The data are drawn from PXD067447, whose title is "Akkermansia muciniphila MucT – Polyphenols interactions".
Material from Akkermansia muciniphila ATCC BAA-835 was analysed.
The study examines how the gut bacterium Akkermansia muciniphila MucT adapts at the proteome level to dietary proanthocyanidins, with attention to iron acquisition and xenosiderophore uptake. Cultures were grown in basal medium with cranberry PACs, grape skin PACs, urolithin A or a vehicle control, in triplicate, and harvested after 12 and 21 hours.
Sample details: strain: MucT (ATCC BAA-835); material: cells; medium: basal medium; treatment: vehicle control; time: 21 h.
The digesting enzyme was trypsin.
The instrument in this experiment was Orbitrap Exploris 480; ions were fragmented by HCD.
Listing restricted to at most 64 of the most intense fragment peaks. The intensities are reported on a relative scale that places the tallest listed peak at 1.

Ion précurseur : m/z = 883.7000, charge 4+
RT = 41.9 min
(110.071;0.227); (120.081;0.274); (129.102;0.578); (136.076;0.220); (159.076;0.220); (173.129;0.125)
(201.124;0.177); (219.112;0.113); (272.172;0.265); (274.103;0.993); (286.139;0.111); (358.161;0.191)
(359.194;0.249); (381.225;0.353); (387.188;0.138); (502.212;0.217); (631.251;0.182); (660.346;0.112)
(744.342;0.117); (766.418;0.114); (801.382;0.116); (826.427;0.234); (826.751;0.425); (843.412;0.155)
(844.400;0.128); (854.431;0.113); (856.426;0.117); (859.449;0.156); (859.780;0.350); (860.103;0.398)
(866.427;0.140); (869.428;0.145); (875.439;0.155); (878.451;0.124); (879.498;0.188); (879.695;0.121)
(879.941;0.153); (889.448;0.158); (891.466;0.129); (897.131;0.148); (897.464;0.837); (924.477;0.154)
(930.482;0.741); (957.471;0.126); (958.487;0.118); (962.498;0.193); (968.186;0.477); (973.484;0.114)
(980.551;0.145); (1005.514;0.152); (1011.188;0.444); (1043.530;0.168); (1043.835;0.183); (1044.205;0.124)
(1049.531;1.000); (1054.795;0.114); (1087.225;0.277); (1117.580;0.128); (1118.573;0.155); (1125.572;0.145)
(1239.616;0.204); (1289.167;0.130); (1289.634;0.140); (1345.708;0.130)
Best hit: TGDIDELVLVGGMTRMPAVQEMAHTLAGKEPHK (good, 90%)
PTMs: none; Monoisotopic mass: 3530.7684 Da; Error: +0.7 ppm; Explained intensity: 30%; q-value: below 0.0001; Taxon: Akkermansia muciniphila; Order not shown by the fragments: T1-G2, L9-E21, M22-H24, A27-E30, P31-K33
Annotation: {"110.071": "imm H", "129.102": "y1-H2O", "159.076": "b2", "274.103": "b3", "286.139": "internal GDI", "358.161": "internal IDE", "359.194": "a4", "381.225": "y3", "387.188": "b4", "502.212": "b5", "631.251": "b6", "660.346": "y12 2+", "744.342": "b7", "766.418": "y7", "843.412": "b8", "879.498": "y8", "897.131": "y25 3+", "980.551": "y9"}